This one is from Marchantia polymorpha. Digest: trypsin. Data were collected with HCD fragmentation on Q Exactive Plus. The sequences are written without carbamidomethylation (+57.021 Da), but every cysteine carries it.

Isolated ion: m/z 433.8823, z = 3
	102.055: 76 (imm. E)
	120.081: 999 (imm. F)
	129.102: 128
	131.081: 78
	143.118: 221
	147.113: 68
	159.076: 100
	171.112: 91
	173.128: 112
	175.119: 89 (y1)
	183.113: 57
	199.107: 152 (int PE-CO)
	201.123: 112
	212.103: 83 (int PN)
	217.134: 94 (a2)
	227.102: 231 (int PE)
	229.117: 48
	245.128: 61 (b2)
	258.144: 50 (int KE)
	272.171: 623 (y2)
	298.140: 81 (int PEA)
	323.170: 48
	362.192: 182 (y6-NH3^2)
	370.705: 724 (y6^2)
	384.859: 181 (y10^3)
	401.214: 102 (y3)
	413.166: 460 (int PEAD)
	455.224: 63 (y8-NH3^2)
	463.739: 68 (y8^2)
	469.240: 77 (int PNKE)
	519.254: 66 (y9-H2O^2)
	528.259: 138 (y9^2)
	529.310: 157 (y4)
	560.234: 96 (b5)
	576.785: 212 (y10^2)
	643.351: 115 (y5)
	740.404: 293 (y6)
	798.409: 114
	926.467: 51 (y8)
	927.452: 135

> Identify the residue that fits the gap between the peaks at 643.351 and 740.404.
It works out to 97.053, which fits proline (P) (residue mass 97.053).

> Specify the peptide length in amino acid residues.
11 residues.

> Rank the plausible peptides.
FPEADPNKEPR - very high, 99%